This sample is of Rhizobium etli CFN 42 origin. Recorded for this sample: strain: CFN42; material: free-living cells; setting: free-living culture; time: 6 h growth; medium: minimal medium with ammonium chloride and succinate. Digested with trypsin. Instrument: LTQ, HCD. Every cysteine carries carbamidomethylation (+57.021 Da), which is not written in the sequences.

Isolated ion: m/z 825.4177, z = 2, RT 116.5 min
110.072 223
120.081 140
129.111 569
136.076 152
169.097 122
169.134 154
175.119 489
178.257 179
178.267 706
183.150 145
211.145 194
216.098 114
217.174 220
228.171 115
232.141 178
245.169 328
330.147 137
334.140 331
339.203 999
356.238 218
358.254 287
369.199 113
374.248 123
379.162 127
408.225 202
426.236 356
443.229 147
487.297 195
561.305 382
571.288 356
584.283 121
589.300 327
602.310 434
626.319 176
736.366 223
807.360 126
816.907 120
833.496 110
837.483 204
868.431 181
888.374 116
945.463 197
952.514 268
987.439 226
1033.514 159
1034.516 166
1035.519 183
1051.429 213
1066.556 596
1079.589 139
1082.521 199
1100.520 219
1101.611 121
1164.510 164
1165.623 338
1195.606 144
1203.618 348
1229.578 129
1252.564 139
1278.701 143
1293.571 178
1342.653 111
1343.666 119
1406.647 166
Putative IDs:
- FADLHNDYVVSLTR	90%
Modifications: none | Molecular formula: C74H112N20O23 | Theoretical neutral mass: 1648.8209 Da | Error: -0.0 ppm | Share of listed intensity explained: 23% | Bonds covered: 6 of 13 | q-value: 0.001 | Observed mass: 1648.821 Da | Order not fixed by the main ion series: F1-D3, Y8-T13
Annotated peaks: [(110.072, "immonium H"), (120.081, "immonium F"), (136.076, "immonium Y"), (175.119, "y1"), (334.140, "b3"), (584.283, "b5"), (602.310, "y10(2+)"), (816.907, "precursor-NH3(2+)"), (837.483, "y7"), (952.514, "y8"), (1066.556, "y9"), (1203.618, "y10")]